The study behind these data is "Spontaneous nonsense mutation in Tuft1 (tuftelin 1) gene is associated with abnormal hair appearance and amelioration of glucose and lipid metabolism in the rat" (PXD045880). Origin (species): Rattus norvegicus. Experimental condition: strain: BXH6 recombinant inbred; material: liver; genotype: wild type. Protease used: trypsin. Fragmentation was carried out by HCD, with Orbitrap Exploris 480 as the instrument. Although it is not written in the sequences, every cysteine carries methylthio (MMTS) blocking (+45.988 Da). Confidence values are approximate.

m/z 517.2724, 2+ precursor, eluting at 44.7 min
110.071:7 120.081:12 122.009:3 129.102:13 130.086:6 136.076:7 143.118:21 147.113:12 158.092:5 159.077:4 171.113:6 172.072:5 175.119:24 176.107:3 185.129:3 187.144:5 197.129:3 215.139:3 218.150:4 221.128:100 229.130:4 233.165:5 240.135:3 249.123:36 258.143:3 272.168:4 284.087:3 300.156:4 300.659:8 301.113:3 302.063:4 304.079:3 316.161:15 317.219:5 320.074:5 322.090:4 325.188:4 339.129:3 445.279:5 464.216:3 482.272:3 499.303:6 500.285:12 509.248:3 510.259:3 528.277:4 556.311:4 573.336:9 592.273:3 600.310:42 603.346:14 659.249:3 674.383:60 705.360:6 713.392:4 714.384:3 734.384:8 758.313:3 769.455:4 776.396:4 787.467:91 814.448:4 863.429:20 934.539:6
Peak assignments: y(1) +K (147.113); y(4) +GEM (464.216); y(5) +Q (592.273); y(6) +L (705.360); y(7) +A (776.396); y(8) +S (863.429); b(2) +GI (171.113); b(3) +S (258.143); y(1)-H2O (129.102); y(1)-NH3 (130.086); b(3)-H2O (240.135); a(2) (143.118)
Suggested sequence: GISALQGEMK - 90%
Error: +2.8 ppm
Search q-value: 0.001
Protein: Conserved oligomeric Golgi complex subunit 1 (Cog1, A0A8I6AFV4)
Residues: 328-337
Taxon: Rattus norvegicus